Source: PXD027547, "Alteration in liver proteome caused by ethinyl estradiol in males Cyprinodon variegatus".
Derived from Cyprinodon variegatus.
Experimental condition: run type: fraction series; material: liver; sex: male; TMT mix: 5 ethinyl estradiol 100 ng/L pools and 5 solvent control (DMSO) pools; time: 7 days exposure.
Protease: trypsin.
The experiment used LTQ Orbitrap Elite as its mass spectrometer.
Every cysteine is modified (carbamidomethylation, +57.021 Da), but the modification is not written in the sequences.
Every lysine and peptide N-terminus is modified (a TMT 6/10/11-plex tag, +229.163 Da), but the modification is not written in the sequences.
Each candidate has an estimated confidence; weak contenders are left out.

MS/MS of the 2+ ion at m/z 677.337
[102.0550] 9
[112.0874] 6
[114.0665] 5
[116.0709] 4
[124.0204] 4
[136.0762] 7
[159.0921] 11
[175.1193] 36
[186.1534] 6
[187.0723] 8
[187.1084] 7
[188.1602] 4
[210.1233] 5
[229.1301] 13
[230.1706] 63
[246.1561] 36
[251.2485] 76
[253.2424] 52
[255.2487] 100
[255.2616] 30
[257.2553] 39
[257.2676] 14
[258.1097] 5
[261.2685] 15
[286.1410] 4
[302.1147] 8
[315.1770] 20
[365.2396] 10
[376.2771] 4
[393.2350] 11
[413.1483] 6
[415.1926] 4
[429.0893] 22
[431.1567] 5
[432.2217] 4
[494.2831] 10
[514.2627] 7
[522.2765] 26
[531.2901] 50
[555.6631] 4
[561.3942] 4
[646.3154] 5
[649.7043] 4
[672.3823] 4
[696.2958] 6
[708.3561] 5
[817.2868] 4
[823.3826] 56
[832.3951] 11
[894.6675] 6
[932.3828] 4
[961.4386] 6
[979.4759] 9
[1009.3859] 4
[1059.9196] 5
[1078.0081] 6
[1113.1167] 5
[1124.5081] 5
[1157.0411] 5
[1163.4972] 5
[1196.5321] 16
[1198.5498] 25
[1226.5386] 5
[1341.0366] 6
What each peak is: y1 = 175.12, y2 = 246.16, y4 = 432.22, y5 = 531.29, y6 = 646.32, y7 = 832.40, y8 = 961.44, b1 = 393.24, b2 = 522.28, b3 = 708.36, b4 = 823.38, b6 = 979.48, y2-NH3 = 229.13, y4-NH3 = 415.19, y5-NH3 = 514.26, a1 = 365.24, a2 = 494.28, int(GEA) = 258.11, int(VGE) = 286.14, int(EWD-H2O) = 413.15, int(EWD) = 431.16, immonium E = 102.06, immonium R-NH3 = 112.09, immonium Y = 136.08, immonium W = 159.09, whole tag = 230.17
Ranking:
1. YEWDVGEAR, probability 99%
Modified residues: only the fixed ones
Cleavages seen: 8 of 8
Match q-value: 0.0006
Measured neutral mass: 1352.659 Da